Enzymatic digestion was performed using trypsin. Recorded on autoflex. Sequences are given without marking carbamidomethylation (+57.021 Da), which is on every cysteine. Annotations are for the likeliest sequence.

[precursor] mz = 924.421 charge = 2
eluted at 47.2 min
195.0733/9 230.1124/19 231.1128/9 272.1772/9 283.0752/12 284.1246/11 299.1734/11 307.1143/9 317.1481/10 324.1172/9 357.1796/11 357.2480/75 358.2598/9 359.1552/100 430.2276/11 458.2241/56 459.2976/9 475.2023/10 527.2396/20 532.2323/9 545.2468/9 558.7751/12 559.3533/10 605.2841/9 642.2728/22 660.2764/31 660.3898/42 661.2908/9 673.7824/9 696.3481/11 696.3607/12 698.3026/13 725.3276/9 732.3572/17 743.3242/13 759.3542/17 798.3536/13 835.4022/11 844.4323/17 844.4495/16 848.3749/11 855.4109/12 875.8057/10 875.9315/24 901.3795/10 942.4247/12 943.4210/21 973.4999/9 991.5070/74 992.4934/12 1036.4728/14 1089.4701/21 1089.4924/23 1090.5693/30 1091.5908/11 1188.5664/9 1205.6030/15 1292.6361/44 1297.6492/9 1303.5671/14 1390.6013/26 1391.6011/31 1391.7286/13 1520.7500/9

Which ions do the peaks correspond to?
230.1124 -> b_2, 357.2480 -> y_3, 359.1552 -> b_3, 430.2276 -> a_4, 458.2241 -> b_4, 527.2396 -> b_5-H2O, 545.2468 -> b_5, 559.3533 -> y_5, 642.2728 -> b_6-H2O, 660.2764 -> b_6, 660.3898 -> y_6, 696.3607 -> y_13-H3PO4^2, 759.3542 -> b_7, 844.4495 -> y_8-H3PO4, 942.4247 -> y_8, 991.5070 -> y_9-H3PO4, 1089.4924 -> y_9, 1090.5693 -> y_10-H3PO4, 1188.5664 -> y_10, 1205.6030 -> y_11-H3PO4, 1292.6361 -> y_12-H3PO4, 1303.5671 -> y_11, 1390.6013 -> y_12, 1391.6011 -> y_12 isotope, 1391.7286 -> y_13-H3PO4, 1520.7500 -> y_14-H3PO4

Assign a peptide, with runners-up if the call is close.
TQEVSDVFS(+79.97)DTTTPIK
Estimated confidence: 90%

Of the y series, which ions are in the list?
y3, y5, y6, y8, y9, y10, y11 and y12.